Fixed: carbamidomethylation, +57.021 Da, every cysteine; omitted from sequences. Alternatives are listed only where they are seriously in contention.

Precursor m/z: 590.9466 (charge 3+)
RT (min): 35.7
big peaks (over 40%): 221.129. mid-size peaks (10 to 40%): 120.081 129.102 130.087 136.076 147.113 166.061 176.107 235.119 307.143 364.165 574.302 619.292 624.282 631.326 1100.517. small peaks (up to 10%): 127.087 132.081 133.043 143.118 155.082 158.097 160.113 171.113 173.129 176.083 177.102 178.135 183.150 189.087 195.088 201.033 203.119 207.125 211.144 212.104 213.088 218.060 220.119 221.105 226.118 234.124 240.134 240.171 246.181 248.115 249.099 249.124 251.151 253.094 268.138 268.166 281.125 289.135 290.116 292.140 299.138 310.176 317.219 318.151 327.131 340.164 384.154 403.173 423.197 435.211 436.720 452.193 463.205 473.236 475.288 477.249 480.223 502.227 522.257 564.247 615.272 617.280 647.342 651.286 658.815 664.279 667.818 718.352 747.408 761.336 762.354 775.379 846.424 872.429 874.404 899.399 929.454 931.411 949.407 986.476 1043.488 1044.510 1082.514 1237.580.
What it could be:
1. TFSTPHGGGGPGSGPIGCK: 0.99
Modified residues: only the fixed ones | Molecular formula: C75H115N23O25S | Precursor mass error: +1.4 ppm | Intensity explained: 68% | Organism: Treponema denticola | Observed mass: 1769.818 Da
Fragment ions: 120.081 immonium F, 127.087 GP-CO internal, 129.102 y1-H2O, 130.087 y1-NH3, 133.043 immonium C(cam), 143.118 IG-CO internal, 147.113 y1, 155.082 GP internal, 171.113 IG internal, 183.150 PI-CO internal, 189.087 ST internal, 195.088 HG internal, 207.125 PH-CO internal, 211.144 PI internal, 212.104 GGP internal, 218.060 GC internal, 221.129 a2, 235.119 PH internal, 249.124 b2, 268.166 GPI internal, 289.135 y2-H2O, 290.116 y2-NH3, 292.140 PHG internal, 299.138 GPGS internal, 307.143 y2, 364.165 y3, 423.197 STPH internal, 436.720 y9++, 463.205 PHGGGG internal, 477.249 y4, 522.257 y12++, 574.302 y5, 619.292 y14++, 631.326 y6, 658.815 y15-H2O++, 667.818 y15++, 718.352 y7, 775.379 y8, 872.429 y9, 899.399 b10, 929.454 y10, 986.476 y11, 1043.488 y12, 1082.514 y13-H2O, 1100.517 y13, 1237.580 y14

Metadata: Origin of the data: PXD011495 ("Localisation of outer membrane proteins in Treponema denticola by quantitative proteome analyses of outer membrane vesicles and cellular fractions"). The analysed material came from Treponema denticola ATCC 35405. Sample details: strain: ATCC 35405. The protease used was trypsin. Measured on Q Exactive (HCD).